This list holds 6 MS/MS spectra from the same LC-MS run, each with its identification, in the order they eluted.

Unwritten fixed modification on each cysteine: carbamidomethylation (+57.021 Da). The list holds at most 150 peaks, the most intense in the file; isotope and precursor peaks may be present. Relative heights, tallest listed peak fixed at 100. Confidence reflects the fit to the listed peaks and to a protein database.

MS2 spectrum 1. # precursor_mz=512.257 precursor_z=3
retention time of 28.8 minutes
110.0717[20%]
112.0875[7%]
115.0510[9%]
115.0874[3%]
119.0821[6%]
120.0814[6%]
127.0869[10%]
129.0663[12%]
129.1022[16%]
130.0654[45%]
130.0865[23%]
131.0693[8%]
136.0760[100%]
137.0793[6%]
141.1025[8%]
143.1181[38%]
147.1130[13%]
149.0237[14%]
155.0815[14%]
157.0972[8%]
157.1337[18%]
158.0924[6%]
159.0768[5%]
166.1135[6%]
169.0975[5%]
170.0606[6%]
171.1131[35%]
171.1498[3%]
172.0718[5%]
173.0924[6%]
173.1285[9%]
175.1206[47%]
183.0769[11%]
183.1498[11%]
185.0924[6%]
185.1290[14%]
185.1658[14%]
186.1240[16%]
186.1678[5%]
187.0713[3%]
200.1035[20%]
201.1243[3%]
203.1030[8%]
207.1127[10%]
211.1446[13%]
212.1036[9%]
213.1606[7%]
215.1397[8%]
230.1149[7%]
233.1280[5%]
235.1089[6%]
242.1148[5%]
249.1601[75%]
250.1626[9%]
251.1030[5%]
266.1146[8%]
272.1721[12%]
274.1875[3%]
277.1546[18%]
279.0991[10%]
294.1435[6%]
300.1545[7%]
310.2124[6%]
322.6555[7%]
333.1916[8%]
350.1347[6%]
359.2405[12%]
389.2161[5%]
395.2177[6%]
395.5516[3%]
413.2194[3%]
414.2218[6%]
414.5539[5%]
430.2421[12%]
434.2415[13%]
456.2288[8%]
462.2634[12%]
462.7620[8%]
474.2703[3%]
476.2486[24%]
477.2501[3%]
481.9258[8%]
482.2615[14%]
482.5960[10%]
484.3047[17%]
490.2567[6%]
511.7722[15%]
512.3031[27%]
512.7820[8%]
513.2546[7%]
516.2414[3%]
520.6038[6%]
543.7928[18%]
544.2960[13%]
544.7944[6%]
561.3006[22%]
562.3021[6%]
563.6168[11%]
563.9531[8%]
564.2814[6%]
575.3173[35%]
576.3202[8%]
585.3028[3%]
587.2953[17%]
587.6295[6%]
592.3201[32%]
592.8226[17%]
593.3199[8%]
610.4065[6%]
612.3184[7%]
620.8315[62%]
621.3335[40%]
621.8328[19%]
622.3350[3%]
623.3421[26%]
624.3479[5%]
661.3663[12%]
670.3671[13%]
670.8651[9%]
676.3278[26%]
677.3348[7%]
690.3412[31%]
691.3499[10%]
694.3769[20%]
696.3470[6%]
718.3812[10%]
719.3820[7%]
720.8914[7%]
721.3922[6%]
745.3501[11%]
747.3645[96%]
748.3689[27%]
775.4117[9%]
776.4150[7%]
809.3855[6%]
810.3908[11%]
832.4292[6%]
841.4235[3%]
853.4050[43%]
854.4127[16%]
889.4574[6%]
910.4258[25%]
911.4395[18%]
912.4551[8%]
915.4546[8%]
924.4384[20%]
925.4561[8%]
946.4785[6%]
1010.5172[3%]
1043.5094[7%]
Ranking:
1. AQSTAGAGGGGGGGITWK picked at isotope +2 (90%)
Ions assigned: {"129.1022": "y(1)-H2O+", "130.0865": "y(1)-NH3+", "147.1130": "y(1)+", "183.0769": "b(2)-NH3+", "200.1035": "b(2)+", "333.1916": "y(2)+", "434.2415": "y(3)+", "516.2414": "b(6)+", "661.3663": "y(6)+", "718.3812": "y(7)+", "719.3820": "y(7)+ iso1", "775.4117": "y(8)+", "776.4150": "y(8)+ iso1", "832.4292": "y(9)+", "889.4574": "y(10)+", "946.4785": "y(11)+"}

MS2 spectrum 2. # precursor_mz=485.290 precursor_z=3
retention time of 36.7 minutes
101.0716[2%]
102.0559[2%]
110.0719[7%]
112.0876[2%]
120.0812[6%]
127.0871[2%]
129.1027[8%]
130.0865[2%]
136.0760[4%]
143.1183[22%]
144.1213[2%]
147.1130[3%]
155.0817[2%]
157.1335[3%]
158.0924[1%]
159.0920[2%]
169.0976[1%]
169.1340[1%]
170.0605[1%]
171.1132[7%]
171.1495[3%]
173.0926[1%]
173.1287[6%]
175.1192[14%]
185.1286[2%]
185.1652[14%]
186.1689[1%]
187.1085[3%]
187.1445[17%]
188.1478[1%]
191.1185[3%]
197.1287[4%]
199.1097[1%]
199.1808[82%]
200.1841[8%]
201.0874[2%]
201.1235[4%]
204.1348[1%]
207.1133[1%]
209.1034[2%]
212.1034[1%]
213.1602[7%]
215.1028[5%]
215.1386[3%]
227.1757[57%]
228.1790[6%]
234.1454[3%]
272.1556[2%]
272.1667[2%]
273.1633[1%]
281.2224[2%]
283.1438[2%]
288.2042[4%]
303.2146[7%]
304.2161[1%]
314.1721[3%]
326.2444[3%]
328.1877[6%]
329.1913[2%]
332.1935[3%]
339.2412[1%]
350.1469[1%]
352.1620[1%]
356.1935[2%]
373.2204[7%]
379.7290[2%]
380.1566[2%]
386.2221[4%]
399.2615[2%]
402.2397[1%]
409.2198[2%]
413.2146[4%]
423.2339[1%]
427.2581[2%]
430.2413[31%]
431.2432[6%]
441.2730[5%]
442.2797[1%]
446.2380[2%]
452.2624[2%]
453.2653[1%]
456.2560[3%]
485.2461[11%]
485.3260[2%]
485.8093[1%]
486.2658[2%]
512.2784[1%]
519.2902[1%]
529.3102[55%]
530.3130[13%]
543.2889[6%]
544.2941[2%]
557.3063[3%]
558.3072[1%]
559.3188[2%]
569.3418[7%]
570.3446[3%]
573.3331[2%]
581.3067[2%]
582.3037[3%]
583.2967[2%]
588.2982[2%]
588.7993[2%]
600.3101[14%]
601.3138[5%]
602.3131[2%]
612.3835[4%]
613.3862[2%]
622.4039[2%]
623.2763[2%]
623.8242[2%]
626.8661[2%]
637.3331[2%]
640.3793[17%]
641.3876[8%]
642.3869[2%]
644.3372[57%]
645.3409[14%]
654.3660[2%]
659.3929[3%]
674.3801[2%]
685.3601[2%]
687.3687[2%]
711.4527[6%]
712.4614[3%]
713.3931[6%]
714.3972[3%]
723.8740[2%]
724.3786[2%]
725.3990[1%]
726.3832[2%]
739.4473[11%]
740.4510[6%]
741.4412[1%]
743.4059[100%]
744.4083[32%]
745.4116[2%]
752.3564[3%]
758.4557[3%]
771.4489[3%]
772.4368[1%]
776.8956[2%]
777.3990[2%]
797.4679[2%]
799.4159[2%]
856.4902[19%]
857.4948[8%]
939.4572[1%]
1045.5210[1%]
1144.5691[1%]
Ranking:
1. RGEILAVIGPNGAGK picked at isotope +2 (90%)
Ions assigned: {"102.0559": "Imm-E", "112.0876": "Imm-R-NH3", "129.1027": "y(1)-H2O+", "130.0865": "y(1)-NH3+", "147.1130": "y(1)+", "187.1085": "y(2)-NH3+", "204.1348": "y(2)+", "332.1935": "y(4)+", "446.2380": "y(5)+", "456.2560": "b(4)+", "543.2889": "y(6)+", "544.2941": "y(6)+ iso1", "569.3418": "b(5)+", "570.3446": "b(5)+ iso1", "600.3101": "y(7)+", "601.3138": "y(7)+ iso1", "602.3131": "y(7)+ iso2", "612.3835": "a(6)+", "613.3862": "a(6)+ iso1", "640.3793": "b(6)+", "641.3876": "b(6)+ iso1", "642.3869": "b(6)+ iso2", "711.4527": "a(7)+", "712.4614": "a(7)+ iso1", "713.3931": "y(8)+", "714.3972": "y(8)+ iso1", "739.4473": "b(7)+", "740.4510": "b(7)+ iso1"}

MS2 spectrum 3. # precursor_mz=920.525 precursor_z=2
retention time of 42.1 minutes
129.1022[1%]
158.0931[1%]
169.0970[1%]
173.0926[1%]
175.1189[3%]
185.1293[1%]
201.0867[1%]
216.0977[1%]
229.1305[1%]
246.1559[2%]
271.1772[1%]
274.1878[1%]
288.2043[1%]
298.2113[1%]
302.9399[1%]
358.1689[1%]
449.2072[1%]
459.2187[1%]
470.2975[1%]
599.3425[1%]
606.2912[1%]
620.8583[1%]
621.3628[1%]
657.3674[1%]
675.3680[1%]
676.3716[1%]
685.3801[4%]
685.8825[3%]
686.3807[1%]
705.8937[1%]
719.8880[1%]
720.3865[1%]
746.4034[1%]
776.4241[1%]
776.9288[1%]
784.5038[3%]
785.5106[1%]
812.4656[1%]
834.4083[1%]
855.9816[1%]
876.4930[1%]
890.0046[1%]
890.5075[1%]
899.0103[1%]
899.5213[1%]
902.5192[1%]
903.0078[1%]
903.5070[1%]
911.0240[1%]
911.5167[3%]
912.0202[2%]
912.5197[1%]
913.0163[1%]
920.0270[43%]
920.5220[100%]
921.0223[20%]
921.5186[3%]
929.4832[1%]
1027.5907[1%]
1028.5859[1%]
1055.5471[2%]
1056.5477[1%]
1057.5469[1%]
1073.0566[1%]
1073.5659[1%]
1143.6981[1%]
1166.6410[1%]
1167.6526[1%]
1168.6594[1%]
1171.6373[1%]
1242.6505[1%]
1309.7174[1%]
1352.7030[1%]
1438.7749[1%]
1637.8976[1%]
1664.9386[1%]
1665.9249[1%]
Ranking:
1. KLLDEGRAGDNVGLLLR picked at isotope +1 (99%)
Ions assigned: {"158.0931": "y(1)-NH3+", "175.1189": "y(1)+", "271.1772": "y(2)-NH3+", "288.2043": "y(2)+", "470.2975": "b(4)+", "599.3425": "b(5)+", "620.8583": "y(12)++", "621.3628": "y(12)++ iso1", "676.3716": "y(13)-H2O++", "685.3801": "y(13)++", "685.8825": "y(13)++ iso1", "686.3807": "y(13)++ iso2", "719.8880": "b(14)++", "720.3865": "b(14)++ iso1", "776.4241": "b(15)++", "776.9288": "b(15)++ iso1", "784.5038": "y(7)+", "785.5106": "y(7)+ iso1", "812.4656": "b(7)+", "855.9816": "y(16)++", "899.5213": "y(8)+", "911.0240": "prec-H2O++", "911.5167": "prec-NH3++", "912.0202": "prec-NH3++ iso1", "912.5197": "prec-NH3++ iso2", "913.0163": "prec-NH3++ iso3", "920.0270": "prec++", "920.5220": "prec++ iso1", "921.0223": "prec++ iso2", "921.5186": "prec++ iso3", "1027.5907": "y(10)+", "1028.5859": "y(10)+ iso1", "1055.5471": "b(10)+", "1056.5477": "b(10)+ iso1", "1057.5469": "b(10)+ iso2", "1438.7749": "b(14)+", "1664.9386": "b(16)+"}

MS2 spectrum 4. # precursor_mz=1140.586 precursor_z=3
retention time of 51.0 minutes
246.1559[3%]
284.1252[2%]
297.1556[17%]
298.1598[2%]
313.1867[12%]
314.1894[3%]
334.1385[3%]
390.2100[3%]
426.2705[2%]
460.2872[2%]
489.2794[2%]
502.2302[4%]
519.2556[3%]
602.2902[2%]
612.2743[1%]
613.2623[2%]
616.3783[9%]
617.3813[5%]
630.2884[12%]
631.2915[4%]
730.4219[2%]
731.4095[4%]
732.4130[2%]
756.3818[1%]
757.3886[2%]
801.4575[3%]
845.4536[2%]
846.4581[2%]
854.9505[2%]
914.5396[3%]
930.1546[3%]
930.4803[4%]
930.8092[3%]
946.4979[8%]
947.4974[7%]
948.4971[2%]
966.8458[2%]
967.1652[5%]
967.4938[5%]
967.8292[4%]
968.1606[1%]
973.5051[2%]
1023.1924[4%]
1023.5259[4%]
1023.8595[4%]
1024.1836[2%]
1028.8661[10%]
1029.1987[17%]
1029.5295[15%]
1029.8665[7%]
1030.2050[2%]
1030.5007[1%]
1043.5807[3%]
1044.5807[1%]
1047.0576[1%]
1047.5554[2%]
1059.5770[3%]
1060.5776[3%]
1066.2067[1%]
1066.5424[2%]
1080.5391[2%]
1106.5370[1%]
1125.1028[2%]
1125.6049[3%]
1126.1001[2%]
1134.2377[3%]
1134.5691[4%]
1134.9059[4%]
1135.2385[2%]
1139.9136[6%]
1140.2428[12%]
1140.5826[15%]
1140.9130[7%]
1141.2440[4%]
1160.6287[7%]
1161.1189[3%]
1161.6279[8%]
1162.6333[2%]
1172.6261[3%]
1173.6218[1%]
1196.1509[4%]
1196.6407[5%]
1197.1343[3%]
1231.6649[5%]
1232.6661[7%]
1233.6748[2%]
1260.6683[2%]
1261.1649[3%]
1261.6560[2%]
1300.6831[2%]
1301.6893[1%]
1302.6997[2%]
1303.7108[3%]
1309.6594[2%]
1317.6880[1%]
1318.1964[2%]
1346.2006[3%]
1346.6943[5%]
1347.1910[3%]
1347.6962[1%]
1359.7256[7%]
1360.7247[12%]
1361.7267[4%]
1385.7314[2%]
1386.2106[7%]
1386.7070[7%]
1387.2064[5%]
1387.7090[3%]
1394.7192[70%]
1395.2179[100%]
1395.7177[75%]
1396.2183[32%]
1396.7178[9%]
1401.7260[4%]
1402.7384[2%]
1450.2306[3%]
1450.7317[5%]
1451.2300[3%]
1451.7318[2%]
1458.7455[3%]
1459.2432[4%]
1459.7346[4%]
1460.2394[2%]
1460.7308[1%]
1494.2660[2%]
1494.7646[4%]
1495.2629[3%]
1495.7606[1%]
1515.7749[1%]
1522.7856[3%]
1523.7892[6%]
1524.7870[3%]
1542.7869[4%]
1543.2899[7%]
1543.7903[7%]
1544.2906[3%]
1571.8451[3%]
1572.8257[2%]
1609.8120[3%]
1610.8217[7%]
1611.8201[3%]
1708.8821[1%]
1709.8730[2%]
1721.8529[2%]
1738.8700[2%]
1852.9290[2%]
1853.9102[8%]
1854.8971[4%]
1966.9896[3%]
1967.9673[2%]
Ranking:
1. FGEPAQPGNEAAGVRVEHGLTQEELAQLVGASR picked at isotope +2 (99%)
Ions assigned: {"284.1252": "int. GEP", "297.1556": "int. PAQ", "298.1598": "int. PAQ iso1", "313.1867": "int. LAQ", "314.1894": "int. LAQ iso1", "334.1385": "b(3)+", "390.2100": "y(4)+", "426.2705": "int. LAQL", "489.2794": "y(5)+", "502.2302": "b(5)+", "602.2902": "a(6)+", "612.2743": "b(6)-H2O+", "613.2623": "b(6)-NH3+", "630.2884": "b(6)+", "631.2915": "b(6)+ iso1", "730.4219": "y(7)+", "801.4575": "y(8)+", "854.9505": "y(16)++", "914.5396": "y(9)+", "1028.8661": "y(30)+++", "1029.1987": "y(30)+++ iso1", "1029.5295": "y(30)+++ iso2", "1029.8665": "y(30)+++ iso3", "1043.5807": "y(10)+", "1044.5807": "y(10)+ iso1", "1047.0576": "y(19)++", "1047.5554": "y(19)++ iso1", "1125.1028": "y(21)++", "1125.6049": "y(21)++ iso1", "1126.1001": "y(21)++ iso2", "1134.2377": "prec-NH3+++", "1134.5691": "prec-NH3+++ iso1", "1134.9059": "prec-NH3+++ iso2", "1135.2385": "prec-NH3+++ iso3", "1139.9136": "prec+++", "1140.2428": "prec+++ iso1", "1140.5826": "prec+++ iso2", "1140.9130": "prec+++ iso3", "1160.6287": "y(22)++", "1172.6261": "y(11)+", "1173.6218": "y(11)+ iso1", "1196.1509": "y(23)++", "1260.6683": "y(24)++", "1261.1649": "y(24)++ iso1", "1261.6560": "y(24)++ iso2", "1300.6831": "y(12)+", "1301.6893": "y(12)+ iso1", "1302.6997": "y(12)+ iso2", "1303.7108": "y(12)+ iso3", "1317.6880": "y(25)++", "1318.1964": "y(25)++ iso1", "1346.2006": "y(26)++", "1346.6943": "y(26)++ iso1", "1347.1910": "y(26)++ iso2", "1347.6962": "y(26)++ iso3", "1385.7314": "y(27)-H2O++", "1386.2106": "y(27)-NH3++", "1386.7070": "y(27)-NH3++ iso1", "1387.2064": "y(27)-NH3++ iso2", "1387.7090": "y(27)-NH3++ iso3", "1394.7192": "y(27)++", "1395.2179": "y(27)++ iso1", "1395.7177": "y(27)++ iso2", "1396.2183": "y(27)++ iso3", "1401.7260": "y(13)+", "1402.7384": "y(13)+ iso1", "1450.2306": "y(28)-NH3++", "1450.7317": "y(28)-NH3++ iso1", "1451.2300": "y(28)-NH3++ iso2", "1451.7318": "y(28)-NH3++ iso3", "1458.7455": "y(28)++", "1459.2432": "y(28)++ iso1", "1459.7346": "y(28)++ iso2", "1460.2394": "y(28)++ iso3", "1494.2660": "y(29)++", "1494.7646": "y(29)++ iso1", "1495.2629": "y(29)++ iso2", "1495.7606": "y(29)++ iso3", "1542.7869": "y(30)++", "1543.2899": "y(30)++ iso1", "1543.7903": "y(30)++ iso2", "1544.2906": "y(30)++ iso3", "1571.8451": "y(15)+", "1708.8821": "y(16)+", "1709.8730": "y(16)+ iso1"}

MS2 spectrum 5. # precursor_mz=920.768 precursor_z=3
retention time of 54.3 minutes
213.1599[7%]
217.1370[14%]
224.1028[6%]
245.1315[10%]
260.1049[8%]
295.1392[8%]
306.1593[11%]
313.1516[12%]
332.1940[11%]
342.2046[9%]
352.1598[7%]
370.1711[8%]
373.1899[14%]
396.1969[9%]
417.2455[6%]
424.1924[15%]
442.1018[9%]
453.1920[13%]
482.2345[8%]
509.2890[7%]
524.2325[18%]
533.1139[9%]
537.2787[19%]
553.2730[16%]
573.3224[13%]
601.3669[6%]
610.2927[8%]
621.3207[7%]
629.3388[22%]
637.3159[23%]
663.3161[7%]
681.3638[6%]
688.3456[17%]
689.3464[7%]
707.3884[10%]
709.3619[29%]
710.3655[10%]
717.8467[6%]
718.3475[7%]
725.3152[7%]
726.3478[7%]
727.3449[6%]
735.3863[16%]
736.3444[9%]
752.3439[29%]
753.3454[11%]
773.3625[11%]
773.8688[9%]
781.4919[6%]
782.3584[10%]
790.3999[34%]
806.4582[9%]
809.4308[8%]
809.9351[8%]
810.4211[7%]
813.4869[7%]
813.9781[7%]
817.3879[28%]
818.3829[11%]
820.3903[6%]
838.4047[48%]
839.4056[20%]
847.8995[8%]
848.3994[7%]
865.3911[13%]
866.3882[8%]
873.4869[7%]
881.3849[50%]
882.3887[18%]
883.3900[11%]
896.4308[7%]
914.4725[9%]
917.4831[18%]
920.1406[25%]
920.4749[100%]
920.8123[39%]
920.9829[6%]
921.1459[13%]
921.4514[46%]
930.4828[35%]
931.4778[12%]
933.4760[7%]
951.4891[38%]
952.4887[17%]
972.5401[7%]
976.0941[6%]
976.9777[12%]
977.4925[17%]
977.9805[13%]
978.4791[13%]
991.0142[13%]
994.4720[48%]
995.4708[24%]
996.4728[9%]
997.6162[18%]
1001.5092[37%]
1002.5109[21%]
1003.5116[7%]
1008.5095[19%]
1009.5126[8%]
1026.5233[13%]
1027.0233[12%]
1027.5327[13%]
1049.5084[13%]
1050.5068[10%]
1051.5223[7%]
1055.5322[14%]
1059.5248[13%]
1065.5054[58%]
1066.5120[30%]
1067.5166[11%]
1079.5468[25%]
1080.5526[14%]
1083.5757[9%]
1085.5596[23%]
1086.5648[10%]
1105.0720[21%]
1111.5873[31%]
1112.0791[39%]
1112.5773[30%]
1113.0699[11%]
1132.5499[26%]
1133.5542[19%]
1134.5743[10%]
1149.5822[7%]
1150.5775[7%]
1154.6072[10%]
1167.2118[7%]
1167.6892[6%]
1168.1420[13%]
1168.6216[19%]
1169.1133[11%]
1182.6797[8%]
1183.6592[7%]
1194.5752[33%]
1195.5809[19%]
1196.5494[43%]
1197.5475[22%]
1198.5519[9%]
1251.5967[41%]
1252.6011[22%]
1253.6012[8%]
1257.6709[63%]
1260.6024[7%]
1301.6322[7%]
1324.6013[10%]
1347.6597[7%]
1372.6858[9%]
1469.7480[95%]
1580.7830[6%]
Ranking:
1. LSGSHAGVEIGADGPSQMALEDLAM[Oxidation]MR picked at isotope +1 (85%)
2. LSGSHAGVEIGADGPSQMALEDLAMM[Oxidation]R picked at isotope +1 (10%)
The site of the modification is ambiguous.
Ions assigned, assuming the first: {"295.1392": "int. PSQ-H2O", "306.1593": "y(2)+", "313.1516": "int. PSQ", "342.2046": "int. VEI", "370.1711": "int. GPSQ", "453.1920": "y(3)+", "482.2345": "b(5)+", "524.2325": "y(4)+", "553.2730": "b(6)+", "610.2927": "b(7)+", "637.3159": "y(5)+", "681.3638": "a(8)+", "688.3456": "y(6)-CH4SO+", "689.3464": "y(6)-CH4SO+ iso1", "709.3619": "b(8)+", "710.3655": "b(8)+ iso1", "718.3475": "b(16)++", "752.3439": "y(6)+", "753.3454": "y(6)+ iso1", "773.3625": "b(17)-H2O++", "773.8688": "b(17)-H2O++ iso1", "817.3879": "y(7)-CH4SO+", "820.3903": "b(9)-H2O+", "838.4047": "b(9)+", "839.4056": "b(9)+ iso1", "847.8995": "b(18)++", "848.3994": "b(18)++ iso1", "881.3849": "y(7)+", "882.3887": "y(7)+ iso1", "883.3900": "y(7)+ iso2", "933.4760": "b(10)-H2O+", "951.4891": "b(10)+", "952.4887": "b(10)+ iso1", "994.4720": "y(8)+", "995.4708": "y(8)+ iso1", "996.4728": "y(8)+ iso2", "1001.5092": "y(9)-CH4SO+", "1002.5109": "y(9)-CH4SO+ iso1", "1003.5116": "y(9)-CH4SO+ iso2", "1008.5095": "b(11)+", "1009.5126": "b(11)+ iso1", "1065.5054": "y(9)+", "1066.5120": "y(9)+ iso1", "1067.5166": "y(9)+ iso2", "1079.5468": "b(12)+", "1080.5526": "b(12)+ iso1", "1132.5499": "y(10)-CH4SO+", "1133.5542": "y(10)-CH4SO+ iso1", "1194.5752": "b(13)+", "1195.5809": "b(13)+ iso1", "1196.5494": "y(10)+", "1197.5475": "y(10)+ iso1", "1198.5519": "y(10)+ iso2", "1251.5967": "b(14)+", "1252.6011": "b(14)+ iso1", "1253.6012": "b(14)+ iso2", "1260.6024": "y(11)-CH4SO+", "1324.6013": "y(11)+"}

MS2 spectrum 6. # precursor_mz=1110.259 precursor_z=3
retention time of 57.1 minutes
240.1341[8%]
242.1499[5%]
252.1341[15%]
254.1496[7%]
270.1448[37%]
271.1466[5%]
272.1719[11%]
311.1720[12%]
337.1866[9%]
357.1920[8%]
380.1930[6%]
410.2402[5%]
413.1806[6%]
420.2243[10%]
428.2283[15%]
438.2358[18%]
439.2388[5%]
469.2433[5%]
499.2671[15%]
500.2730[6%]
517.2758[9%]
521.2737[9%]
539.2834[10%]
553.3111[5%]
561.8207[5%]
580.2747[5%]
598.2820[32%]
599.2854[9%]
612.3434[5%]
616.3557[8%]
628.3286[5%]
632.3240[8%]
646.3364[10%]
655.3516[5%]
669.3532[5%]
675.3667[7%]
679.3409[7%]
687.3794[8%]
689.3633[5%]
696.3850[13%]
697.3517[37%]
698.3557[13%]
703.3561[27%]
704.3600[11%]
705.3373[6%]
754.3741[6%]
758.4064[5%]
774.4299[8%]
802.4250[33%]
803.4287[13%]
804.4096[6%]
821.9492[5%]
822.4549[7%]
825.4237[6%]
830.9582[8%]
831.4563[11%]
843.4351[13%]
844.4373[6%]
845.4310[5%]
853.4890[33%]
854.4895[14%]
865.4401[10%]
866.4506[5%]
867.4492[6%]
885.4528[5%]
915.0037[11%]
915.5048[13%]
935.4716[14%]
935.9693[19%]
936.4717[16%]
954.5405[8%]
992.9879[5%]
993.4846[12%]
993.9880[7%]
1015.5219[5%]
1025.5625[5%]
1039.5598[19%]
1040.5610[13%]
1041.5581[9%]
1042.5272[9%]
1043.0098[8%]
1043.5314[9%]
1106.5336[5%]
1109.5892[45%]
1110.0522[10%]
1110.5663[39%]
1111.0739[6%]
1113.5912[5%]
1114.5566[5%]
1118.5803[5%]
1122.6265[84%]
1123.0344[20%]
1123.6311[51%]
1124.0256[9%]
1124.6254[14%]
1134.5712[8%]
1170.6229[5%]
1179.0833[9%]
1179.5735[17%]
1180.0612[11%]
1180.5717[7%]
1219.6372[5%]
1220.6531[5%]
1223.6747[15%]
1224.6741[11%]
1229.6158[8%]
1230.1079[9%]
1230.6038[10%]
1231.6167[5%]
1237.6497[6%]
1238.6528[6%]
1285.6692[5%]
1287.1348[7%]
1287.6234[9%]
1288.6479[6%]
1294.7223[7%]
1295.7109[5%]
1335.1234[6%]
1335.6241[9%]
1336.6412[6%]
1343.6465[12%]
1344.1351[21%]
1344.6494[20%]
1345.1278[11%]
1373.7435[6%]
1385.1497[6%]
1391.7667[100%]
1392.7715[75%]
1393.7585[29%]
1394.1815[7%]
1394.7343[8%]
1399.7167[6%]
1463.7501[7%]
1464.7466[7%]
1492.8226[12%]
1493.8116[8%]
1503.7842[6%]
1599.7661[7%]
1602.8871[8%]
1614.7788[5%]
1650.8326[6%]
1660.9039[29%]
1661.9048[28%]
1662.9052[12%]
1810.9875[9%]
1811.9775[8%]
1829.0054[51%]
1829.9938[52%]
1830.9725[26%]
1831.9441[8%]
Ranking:
1. AVWAAFGVPAAASAEVPAPATPATPATPAAASALPR picked at isotope +2 (99%)
Ions assigned: {"240.1341": "int. PAA", "252.1341": "int. PAT-H2O", "254.1496": "int. GVP", "270.1448": "int. PAT", "271.1466": "int. PAT iso1", "272.1719": "y(2)+", "311.1720": "int. PAAA", "337.1866": "int. PAPA", "357.1920": "b(3)+", "428.2283": "b(4)+", "438.2358": "int. PAPAT", "439.2388": "int. PAPAT iso1", "469.2433": "int. PAAASA", "499.2671": "b(5)+", "500.2730": "b(5)+ iso1", "539.2834": "int. PATPAT", "553.3111": "y(12)-NH3++", "561.8207": "y(12)++", "612.3434": "y(13)++", "628.3286": "b(6)-H2O+", "646.3364": "b(6)+", "675.3667": "a(7)+", "687.3794": "y(15)-H2O++", "696.3850": "y(15)++", "703.3561": "b(7)+", "704.3600": "b(7)+ iso1", "774.4299": "a(8)+", "802.4250": "b(8)+", "803.4287": "b(8)+ iso1", "821.9492": "y(18)-H2O++", "822.4549": "y(18)-NH3++", "830.9582": "y(18)++", "831.4563": "y(18)++ iso1", "853.4890": "y(9)+", "854.4895": "y(9)+ iso1", "915.0037": "y(20)++", "915.5048": "y(20)++ iso1", "954.5405": "y(10)+", "1025.5625": "y(11)+", "1109.5892": "prec+++", "1122.6265": "y(12)+", "1123.6311": "y(12)+ iso1", "1124.6254": "y(12)+ iso2", "1170.6229": "y(26)-NH3++", "1223.6747": "y(13)+", "1224.6741": "y(13)+ iso1", "1294.7223": "y(14)+", "1373.7435": "y(15)-H2O+", "1391.7667": "y(15)+", "1392.7715": "y(15)+ iso1", "1399.7167": "b(15)+", "1492.8226": "y(16)+", "1660.9039": "y(18)+", "1661.9048": "y(18)+ iso1", "1662.9052": "y(18)+ iso2", "1810.9875": "y(20)-H2O+", "1811.9775": "y(20)-H2O+ iso1", "1829.0054": "y(20)+", "1829.9938": "y(20)+ iso1"}

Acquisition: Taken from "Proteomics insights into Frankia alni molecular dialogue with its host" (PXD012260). Organism of origin: Frankia alni ACN14a. Experimental condition: strain: ACN14a. Protease: trypsin. Measurements were performed with Q Exactive as the instrument.